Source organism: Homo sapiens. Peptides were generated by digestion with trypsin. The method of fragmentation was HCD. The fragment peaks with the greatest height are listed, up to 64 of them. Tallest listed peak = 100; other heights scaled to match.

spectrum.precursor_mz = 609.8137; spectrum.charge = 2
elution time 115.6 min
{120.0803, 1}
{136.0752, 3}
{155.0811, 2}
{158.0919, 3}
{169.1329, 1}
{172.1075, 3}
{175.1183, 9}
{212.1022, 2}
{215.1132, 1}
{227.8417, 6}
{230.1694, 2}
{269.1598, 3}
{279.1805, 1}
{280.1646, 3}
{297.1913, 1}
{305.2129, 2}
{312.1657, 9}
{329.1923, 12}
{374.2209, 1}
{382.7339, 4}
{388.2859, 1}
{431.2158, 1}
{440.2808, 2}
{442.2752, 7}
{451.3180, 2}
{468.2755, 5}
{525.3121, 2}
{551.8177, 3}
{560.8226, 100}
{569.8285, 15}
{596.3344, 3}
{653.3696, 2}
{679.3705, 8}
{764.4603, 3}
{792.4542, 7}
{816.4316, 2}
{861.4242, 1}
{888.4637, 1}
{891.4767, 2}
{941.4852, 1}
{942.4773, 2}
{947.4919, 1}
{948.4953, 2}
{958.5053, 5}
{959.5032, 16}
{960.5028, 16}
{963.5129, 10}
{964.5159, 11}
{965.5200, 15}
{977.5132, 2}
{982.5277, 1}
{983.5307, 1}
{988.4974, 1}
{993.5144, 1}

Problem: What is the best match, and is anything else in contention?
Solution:
* [TMTpro]-YQT[Phospho]LPGR	99%

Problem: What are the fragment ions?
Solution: 136.0752 [immonium Y], 155.0811 [internal PG], 158.0919 [y1-NH3], 175.1183 [y1], 215.1132 [y2-NH3], 305.2129 [intact tag], 312.1657 [y3-NH3], 329.1923 [y3], 440.2808 [a1], 442.2752 [y4], 468.2755 [b1], 525.3121 [y5-H3PO4], 560.8226 [precursor-H3PO4++], 596.3344 [b2], 653.3696 [y6-H3PO4], 679.3705 [b3-H3PO4], 792.4542 [b4-H3PO4]